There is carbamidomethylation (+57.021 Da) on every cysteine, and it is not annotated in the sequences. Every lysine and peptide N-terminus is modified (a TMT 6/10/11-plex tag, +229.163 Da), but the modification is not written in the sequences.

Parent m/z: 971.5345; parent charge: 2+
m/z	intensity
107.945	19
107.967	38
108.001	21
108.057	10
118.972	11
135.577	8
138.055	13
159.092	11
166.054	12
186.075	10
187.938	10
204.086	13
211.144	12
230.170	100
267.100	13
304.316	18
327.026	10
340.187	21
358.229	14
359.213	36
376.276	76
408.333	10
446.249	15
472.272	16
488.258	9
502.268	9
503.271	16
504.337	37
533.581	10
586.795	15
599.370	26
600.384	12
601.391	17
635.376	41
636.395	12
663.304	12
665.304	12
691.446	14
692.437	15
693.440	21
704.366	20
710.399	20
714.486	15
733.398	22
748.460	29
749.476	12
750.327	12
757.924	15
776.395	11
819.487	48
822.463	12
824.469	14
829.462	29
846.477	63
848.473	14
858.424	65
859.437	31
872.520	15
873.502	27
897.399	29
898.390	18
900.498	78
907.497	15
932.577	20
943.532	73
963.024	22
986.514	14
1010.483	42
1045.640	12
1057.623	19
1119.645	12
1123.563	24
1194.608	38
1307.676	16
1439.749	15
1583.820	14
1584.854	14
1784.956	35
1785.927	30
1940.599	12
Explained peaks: 376.276: y(1), 504.337: y(2), 635.376: y(3), 748.460: y(4), 819.487: y(5), 932.577: y(6), 1583.820: y(12), 359.213: b(1), 446.249: b(2), 503.271: b(3), 663.304: b(4), 750.327: b(5), 897.399: b(6), 1010.483: b(7), 1123.563: b(8), 1194.608: b(9), 1307.676: b(10), 963.024: parent-NH3++, 230.170: tag ion
Peptide: ESGCSFLLALMQK
Conf.: 0.99
PTMs: only the fixed ones
Theoretical neutral mass: 1941.0469 Da
Intensity explained: 35%
Cleavages seen: 12 of 12
Protein: Calpain-1 catalytic subunit (Capn1, P97571)
Position in protein: 414-426
Observed mass: 1941.054 Da

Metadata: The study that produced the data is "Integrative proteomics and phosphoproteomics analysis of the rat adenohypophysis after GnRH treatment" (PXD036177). The biological material was derived from Rattus norvegicus. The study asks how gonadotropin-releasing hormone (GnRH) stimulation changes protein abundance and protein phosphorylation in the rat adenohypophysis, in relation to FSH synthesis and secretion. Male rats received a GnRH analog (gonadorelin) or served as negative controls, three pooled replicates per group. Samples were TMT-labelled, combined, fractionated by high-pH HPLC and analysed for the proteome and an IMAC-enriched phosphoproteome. Experimental condition: material: adenohypophysis; multiplexed conditions: negative control and GnRH (gonadorelin) treated. The proteins were cleaved with trypsin. Fragmentation by HCD; spectra measured on Q Exactive HF.